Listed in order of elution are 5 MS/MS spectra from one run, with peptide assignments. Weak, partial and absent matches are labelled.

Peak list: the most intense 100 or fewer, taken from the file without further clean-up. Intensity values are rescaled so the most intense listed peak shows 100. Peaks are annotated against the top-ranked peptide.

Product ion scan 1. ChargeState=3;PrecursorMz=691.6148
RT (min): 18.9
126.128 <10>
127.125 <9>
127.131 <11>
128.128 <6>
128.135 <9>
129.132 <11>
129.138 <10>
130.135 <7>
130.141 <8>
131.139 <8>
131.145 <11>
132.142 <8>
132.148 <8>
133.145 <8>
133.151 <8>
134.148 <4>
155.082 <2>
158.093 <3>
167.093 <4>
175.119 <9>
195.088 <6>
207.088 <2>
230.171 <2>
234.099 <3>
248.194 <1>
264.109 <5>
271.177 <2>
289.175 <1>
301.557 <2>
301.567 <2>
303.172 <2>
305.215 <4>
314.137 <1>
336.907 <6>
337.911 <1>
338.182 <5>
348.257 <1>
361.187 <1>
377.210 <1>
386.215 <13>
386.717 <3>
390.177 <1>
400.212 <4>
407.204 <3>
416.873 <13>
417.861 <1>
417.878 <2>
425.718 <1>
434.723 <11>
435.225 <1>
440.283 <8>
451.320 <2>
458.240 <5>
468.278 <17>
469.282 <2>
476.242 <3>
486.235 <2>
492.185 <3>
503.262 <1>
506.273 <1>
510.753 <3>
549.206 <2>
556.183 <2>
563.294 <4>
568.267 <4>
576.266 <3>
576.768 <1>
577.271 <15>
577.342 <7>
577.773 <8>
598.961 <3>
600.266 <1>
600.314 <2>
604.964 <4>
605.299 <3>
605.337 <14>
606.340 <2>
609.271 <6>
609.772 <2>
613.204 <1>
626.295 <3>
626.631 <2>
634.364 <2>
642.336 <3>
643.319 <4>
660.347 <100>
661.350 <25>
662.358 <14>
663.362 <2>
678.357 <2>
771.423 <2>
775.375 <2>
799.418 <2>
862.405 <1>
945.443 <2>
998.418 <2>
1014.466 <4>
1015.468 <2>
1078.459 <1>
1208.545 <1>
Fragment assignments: 175.119: y1 +R; 338.182: y2 +Y; 468.278: b1 +(+304.21)-Y; 605.337: b2 +H; 303.172: b2^2; 799.418: b4 +GH; 400.212: b4^2; 158.093: y1-NH3; 407.204: y3-H3PO4; 506.273: y4-H3PO4; 563.294: y5-H3PO4; 660.347: y6-H3PO4; 775.375: y7-H3PO4; 862.405: y8-H3PO4; 434.723: b5-H3PO4^2; 609.271: b8-H3PO4^2; 440.283: a1; 577.342: a2; 634.364: a3; 771.423: a4; 155.082: int PG; 167.093: int HG-CO; 195.088: int HG; 305.215: cleaved tag; 126.128: reporter ion; 127.125: reporter ion; 127.131: reporter ion; 128.128: reporter ion; 128.135: reporter ion; 129.132: reporter ion; 129.138: reporter ion; 130.135: reporter ion; 130.141: reporter ion; 131.139: reporter ion; 131.145: reporter ion; 132.142: reporter ion; 132.148: reporter ion; 133.145: reporter ion; 133.151: reporter ion; 134.148: reporter ion; 435.225: b5-H3PO4^2 isotope; 469.282: b1 isotope; 606.340: b2 isotope; 609.772: b8-H3PO4^2 isotope; 661.350: y6-H3PO4 isotope; 662.358: y6-H3PO4 2nd isotope; 663.362: y6-H3PO4 3rd isotope
Likeliest peptide: (+304.21)-YHGHS(+79.97)M(+15.99)SDPGVS(+79.97)YR
How sure: high, 98%
Elemental formula: C76[13C]7H124N22[15N]2O32P2S; Precursor error: +2.0 ppm; Protein's organism: Mus musculus; Measured neutral mass: 2071.823 Da; Stretches of unproven order: G3-H4, S5-S12

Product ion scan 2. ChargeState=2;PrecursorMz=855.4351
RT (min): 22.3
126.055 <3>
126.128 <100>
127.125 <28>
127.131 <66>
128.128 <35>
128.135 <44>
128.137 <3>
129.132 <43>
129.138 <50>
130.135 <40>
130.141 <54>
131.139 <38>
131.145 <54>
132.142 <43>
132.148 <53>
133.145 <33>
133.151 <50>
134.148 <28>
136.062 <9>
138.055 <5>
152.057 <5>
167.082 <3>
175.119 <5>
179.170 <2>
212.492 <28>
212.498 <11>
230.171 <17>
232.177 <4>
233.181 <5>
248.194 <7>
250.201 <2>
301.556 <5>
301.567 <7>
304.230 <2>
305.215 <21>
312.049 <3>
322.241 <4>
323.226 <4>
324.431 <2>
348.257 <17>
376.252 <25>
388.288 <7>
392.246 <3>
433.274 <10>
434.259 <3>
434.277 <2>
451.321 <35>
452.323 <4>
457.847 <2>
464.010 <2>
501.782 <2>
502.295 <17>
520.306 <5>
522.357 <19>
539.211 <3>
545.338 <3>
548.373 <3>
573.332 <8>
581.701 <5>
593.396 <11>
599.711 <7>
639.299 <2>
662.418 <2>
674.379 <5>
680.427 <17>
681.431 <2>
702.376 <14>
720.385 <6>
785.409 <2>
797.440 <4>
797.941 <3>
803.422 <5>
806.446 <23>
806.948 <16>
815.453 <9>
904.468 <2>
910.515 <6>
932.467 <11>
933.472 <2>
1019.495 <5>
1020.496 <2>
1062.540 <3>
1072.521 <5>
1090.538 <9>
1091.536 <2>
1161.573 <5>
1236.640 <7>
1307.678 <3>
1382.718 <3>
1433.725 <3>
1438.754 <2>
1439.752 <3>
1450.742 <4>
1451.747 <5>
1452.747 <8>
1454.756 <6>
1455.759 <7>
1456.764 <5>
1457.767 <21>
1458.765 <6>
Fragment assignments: 451.321: y1 +K(+304.21); 522.357: y2 +A; 593.396: y3 +A; 680.427: y4 +S; 910.515: y6 +TE; 639.299: y9^2 +S(+79.97)AE; 376.252: b1 +(+304.21)-A; 433.274: b2 +G; 662.418: y4-H2O; 1236.640: y10-H3PO4; 502.295: b3-H3PO4; 573.332: b4-H3PO4; 702.376: b5-H3PO4; 803.422: b6-H3PO4; 932.467: b7-H3PO4; 1019.495: b8-H3PO4; 1090.538: b9-H3PO4; 1161.573: b10-H3PO4; 348.257: a1; 806.446: parent-H3PO4^2; 305.215: cleaved tag; 126.128: reporter ion; 127.125: reporter ion; 127.131: reporter ion; 128.128: reporter ion; 128.135: reporter ion; 128.137: reporter ion; 129.132: reporter ion; 129.138: reporter ion; 130.135: reporter ion; 130.141: reporter ion; 131.139: reporter ion; 131.145: reporter ion; 132.142: reporter ion; 132.148: reporter ion; 133.145: reporter ion; 133.151: reporter ion; 134.148: reporter ion; 434.277: b2 isotope; 452.323: y1 isotope; 681.431: y4 isotope; 806.948: parent-H3PO4^2 isotope; 933.472: b7-H3PO4 isotope; 1020.496: b8-H3PO4 isotope; 1091.536: b9-H3PO4 isotope
Likeliest peptide: (+304.21)-AGS(+79.97)AETESAAK(+304.21)
How sure: medium, 80%
Alternatives: (+304.21)-AGSAET(+79.97)ESAAK(+304.21) - very low, 20%
Protein's organism: Mus musculus; Measured neutral mass: 1708.856 Da

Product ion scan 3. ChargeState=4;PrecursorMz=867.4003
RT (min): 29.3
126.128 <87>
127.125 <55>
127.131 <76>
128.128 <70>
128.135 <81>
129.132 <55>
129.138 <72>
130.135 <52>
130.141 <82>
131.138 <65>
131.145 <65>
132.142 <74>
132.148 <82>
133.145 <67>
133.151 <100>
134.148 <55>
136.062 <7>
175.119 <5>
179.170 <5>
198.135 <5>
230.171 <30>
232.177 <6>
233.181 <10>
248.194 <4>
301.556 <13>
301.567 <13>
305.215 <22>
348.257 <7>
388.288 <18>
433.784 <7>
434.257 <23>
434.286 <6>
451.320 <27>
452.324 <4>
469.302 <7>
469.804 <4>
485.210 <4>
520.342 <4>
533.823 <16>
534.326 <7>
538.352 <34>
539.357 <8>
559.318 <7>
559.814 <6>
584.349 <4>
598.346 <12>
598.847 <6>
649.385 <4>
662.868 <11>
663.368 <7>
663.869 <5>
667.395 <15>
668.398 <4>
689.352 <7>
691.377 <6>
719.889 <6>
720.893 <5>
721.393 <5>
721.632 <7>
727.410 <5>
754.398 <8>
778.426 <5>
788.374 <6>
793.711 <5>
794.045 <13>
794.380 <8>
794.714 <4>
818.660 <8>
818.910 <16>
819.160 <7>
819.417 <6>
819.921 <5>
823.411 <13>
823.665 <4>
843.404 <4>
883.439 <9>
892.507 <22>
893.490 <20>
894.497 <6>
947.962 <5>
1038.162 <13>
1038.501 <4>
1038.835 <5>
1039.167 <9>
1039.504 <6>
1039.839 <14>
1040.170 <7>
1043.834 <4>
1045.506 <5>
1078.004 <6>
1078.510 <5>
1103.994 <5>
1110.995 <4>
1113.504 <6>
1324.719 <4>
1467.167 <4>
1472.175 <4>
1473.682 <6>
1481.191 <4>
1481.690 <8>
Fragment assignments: 451.320: y1 +K(+304.21); 538.352: y2 +S; 667.395: y3 +E; 892.507: y5 +PQ; 434.257: b1 +(+304.21)-E; 433.784: b2^2 +K(+304.21); 469.302: b3^2 +A; 533.823: b4^2 +E; 598.346: b5^2 +E; 1324.719: b6 +E; 662.868: b6^2; 691.377: b7^2 +G; 719.889: b8^2 +G; 520.342: y2-H2O; 649.385: y3-H2O; 778.426: y4-NH3; 559.318: y7-H3PO4^2; 754.398: b9-H3PO4^2; 883.439: b11-H3PO4^2; 947.962: b12-H3PO4^2; 305.215: cleaved tag; 126.128: reporter ion; 127.125: reporter ion; 127.131: reporter ion; 128.128: reporter ion; 128.135: reporter ion; 129.132: reporter ion; 129.138: reporter ion; 130.135: reporter ion; 130.141: reporter ion; 131.138: reporter ion; 131.145: reporter ion; 132.142: reporter ion; 132.148: reporter ion; 133.145: reporter ion; 133.151: reporter ion; 134.148: reporter ion; 434.286: b2^2 isotope; 452.324: y1 isotope; 469.804: b3^2 isotope; 534.326: b4^2 isotope; 539.357: y2 isotope; 598.847: b5^2 isotope; 663.368: b6^2 isotope; 663.869: b6^2 2nd isotope; 668.398: y3 isotope
Likeliest peptide: (+304.21)-EK(+304.21)AEEEGGS(+79.97)EEEGSDRS(+79.97)PQESK(+304.21)
How sure: high, 98%
Elemental formula: C117[13C]21H225N31[15N]6O61P2; Precursor error: +2.2 ppm; Protein's organism: Mus musculus; Measured neutral mass: 3465.572 Da; Stretches of unproven order: S9-S17, P18-Q19

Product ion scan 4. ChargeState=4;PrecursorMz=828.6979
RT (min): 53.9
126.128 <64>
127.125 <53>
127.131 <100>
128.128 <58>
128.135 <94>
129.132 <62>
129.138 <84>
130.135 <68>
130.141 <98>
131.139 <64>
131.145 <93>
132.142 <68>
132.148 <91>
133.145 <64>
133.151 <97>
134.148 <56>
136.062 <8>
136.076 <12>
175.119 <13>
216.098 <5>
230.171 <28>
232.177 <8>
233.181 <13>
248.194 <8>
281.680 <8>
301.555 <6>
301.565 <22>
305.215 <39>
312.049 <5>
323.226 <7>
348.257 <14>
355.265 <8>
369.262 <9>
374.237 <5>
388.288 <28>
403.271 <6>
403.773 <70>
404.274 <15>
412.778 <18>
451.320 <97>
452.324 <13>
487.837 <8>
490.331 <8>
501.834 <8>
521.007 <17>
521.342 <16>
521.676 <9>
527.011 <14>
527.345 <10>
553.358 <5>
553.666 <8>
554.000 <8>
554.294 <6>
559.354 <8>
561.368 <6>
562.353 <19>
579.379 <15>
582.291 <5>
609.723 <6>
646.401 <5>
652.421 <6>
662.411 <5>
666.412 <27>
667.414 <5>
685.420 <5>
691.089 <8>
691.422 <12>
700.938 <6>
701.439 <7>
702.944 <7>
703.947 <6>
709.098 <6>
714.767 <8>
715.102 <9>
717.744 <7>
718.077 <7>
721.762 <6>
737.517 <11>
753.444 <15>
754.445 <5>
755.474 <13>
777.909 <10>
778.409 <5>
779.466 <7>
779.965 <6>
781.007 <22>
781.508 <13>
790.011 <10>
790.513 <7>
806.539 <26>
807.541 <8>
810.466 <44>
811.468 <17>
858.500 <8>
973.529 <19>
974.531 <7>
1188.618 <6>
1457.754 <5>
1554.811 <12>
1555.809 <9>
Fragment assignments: 451.320: y1 +K(+304.21); 737.517: b1 +(+304.21)-K(+304.21); 369.262: b1^2; 562.353: b5^2; 662.411: b7^2 +LS; 779.466: b9^2 +PH; 1188.618: y20-H3PO4^2; 305.215: cleaved tag; 126.128: reporter ion; 127.125: reporter ion; 127.131: reporter ion; 128.128: reporter ion; 128.135: reporter ion; 129.132: reporter ion; 129.138: reporter ion; 130.135: reporter ion; 130.141: reporter ion; 131.139: reporter ion; 131.145: reporter ion; 132.142: reporter ion; 132.148: reporter ion; 133.145: reporter ion; 133.151: reporter ion; 134.148: reporter ion; 452.324: y1 isotope; 779.965: b9^2 isotope
Likeliest peptide: (+304.21)-K(+304.21)TTPSLSPHFS(+79.97)SATMGRSTTPK(+304.21)
How sure: very low, 10%
Alternatives: (+304.21)-K(+304.21)TTPSLSPHFSS(+79.97)ATMGRSTTPK(+304.21) - very low, 10%; (+304.21)-K(+304.21)TTPSLSPHFSSATMGRSTT(+79.97)PK(+304.21) - very low, 10%; (+304.21)-K(+304.21)TTPSLSPHFSSATMGRS(+79.97)TTPK(+304.21) - very low, 5%; another sequence or form - medium, 65%
Measured neutral mass: 3310.762 Da

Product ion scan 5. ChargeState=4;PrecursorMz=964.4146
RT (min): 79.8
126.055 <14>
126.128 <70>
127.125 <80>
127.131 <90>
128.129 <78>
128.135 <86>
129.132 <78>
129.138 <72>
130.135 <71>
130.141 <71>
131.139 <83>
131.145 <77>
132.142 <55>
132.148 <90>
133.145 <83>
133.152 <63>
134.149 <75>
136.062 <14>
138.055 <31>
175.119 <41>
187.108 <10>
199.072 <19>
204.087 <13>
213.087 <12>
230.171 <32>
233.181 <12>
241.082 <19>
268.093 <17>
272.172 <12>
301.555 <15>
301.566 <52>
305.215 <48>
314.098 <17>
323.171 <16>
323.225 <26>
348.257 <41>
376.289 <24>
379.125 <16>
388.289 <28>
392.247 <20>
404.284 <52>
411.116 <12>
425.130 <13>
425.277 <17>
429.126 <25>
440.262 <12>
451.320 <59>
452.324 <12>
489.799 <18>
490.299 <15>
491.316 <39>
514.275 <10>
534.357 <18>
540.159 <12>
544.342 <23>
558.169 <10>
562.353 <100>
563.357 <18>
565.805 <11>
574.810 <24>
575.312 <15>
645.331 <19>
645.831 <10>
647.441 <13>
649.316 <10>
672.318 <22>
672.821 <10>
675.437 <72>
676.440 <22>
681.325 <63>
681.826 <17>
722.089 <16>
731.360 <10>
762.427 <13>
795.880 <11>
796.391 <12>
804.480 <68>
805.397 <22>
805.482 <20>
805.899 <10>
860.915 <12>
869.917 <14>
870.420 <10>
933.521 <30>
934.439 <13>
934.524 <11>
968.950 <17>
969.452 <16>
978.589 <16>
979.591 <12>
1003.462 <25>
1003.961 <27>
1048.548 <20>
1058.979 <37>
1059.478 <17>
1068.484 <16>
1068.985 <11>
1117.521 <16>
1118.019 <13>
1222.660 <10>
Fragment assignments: 175.119: y1 +R; 425.277: y4^2 +K(+304.21)LE; 978.589: y5 +E; 489.799: y5^2; 1222.660: y7 +ED; 805.397: y10^2 +EEE; 869.917: y11^2 +E; 934.439: y12^2 +E; 404.284: b1 +(+304.21)-V; 491.316: b2 +S; 562.353: b3 +A; 675.437: b4 +L; 804.480: b5 +E; 933.521: b6 +E; 1048.548: b7 +D; 796.391: y10-H2O^2; 860.915: y11-H2O^2; 968.950: y13-H3PO4^2; 544.342: b3-H2O; 376.289: a1; 534.357: a3; 647.441: a4; 305.215: cleaved tag; 126.128: reporter ion; 127.125: reporter ion; 127.131: reporter ion; 128.129: reporter ion; 128.135: reporter ion; 129.132: reporter ion; 129.138: reporter ion; 130.135: reporter ion; 130.141: reporter ion; 131.139: reporter ion; 131.145: reporter ion; 132.142: reporter ion; 132.148: reporter ion; 133.145: reporter ion; 133.152: reporter ion; 134.149: reporter ion; 490.299: y5^2 isotope; 563.357: b3 isotope; 676.440: b4 isotope; 805.482: b5 isotope; 805.899: y10^2 isotope; 870.420: y11^2 isotope; 934.524: b6 isotope; 969.452: y13-H3PO4^2 isotope; 979.591: y5 isotope
Likeliest peptide: (+304.21)-VSALEEDM(+15.99)DDVES(+79.97)S(+79.97)EEEEEEDEK(+304.21)LER
How sure: high, 99%
Elemental formula: C138[13C]14H244N32[15N]4O73P2S; Precursor error: +6.7 ppm; Protein's organism: Mus musculus; Measured neutral mass: 3853.629 Da; Stretches of unproven order: M8-S14, E20-D21, K23-E25

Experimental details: The biological material was derived from Mus musculus. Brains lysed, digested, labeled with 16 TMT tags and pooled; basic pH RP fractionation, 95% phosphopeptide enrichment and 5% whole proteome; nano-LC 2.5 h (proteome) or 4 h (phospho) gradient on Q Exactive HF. Sample conditions: material: brain. Digestion: trypsin. For these measurements the instrument was Q Exactive HF and fragmentation was done by HCD.